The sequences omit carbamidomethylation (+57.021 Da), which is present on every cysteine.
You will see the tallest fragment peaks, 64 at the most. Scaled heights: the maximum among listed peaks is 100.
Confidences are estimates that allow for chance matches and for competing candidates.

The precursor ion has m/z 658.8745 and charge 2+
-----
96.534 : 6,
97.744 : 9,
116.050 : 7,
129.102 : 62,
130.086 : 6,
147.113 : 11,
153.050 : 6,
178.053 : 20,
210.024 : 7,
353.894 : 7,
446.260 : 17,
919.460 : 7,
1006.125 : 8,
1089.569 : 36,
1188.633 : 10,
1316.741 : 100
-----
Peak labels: 129.10 (y1-H2O), 130.09 (y1-NH3), 147.11 (y1), 446.26 (y4), 919.46 (y9), 1089.57 (y11), 1188.63 (y12)
Leading candidate: KVGLSSLADEGIK
Confidence: good, 90%
Other candidates: none
Elemental formula: C57H101N15O20; Calculated mass: 1315.7347 Da; Precursor error: -0.2 ppm; Intensity explained: 47%; Bonds covered: 5 of 12; Neutral mass: 1315.734 Da

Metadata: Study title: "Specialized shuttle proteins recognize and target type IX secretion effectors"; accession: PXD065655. This one is from Flavobacterium johnsoniae. Recorded for this sample: strain: CJ1827 (streptomycin-resistant derivative of ATCC 17061); material: cell lysate; medium: Casitone Yeast Extract (CYE); extract: anti-GFP co-immunoprecipitation after DSSO cross-linking. Peptides were generated by digestion with trypsin. MS/MS acquired on Q Exactive Plus. The peak lists were processed by MaxQuant, which moves fragments of known charge to their 1+ m/z.